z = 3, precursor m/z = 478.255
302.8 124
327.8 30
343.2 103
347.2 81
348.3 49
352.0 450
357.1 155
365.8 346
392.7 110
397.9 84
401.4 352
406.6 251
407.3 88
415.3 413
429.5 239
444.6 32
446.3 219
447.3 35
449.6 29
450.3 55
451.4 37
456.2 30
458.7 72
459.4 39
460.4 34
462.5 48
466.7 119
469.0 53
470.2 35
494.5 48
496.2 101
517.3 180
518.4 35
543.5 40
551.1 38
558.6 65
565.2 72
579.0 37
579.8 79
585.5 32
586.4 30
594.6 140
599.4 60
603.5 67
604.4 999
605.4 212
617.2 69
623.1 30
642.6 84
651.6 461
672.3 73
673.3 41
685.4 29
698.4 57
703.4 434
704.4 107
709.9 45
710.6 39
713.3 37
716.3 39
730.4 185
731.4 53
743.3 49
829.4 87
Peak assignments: 347.2: y3; 446.3: y4; 517.3: y5; 604.4: y6; 302.8: y6^2+; 703.4: y7; 352.0: y7^2+; 594.6: y11^2+; 651.6: y12^2+; 617.2: b5; 730.4: b6; 365.8: b6^2+; 829.4: b7; 415.3: b7^2+; 458.7: b8^2+; 343.2: y7-18^2+; 447.3: y4 iso1; 518.4: y5 iso1; 605.4: y6 iso1; 704.4: y7 iso1; 731.4: b6 iso1
Proposed sequence: MNKNELVSAVAEK
Assignment confidence: secure
Mods: none | Elemental formula: C60H105N17O21S | Monoisotopic mass: 1431.7392 Da | Matched intensity: 61% | Bond coverage: 8 of 12 | Neutral mass: 1431.743 Da

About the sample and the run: The digest was prepared with trypsin. Instrument: LTQ Orbitrap; fragmentation: CID. Fragments were measured at unit resolution, so match them within 0.5 m/z.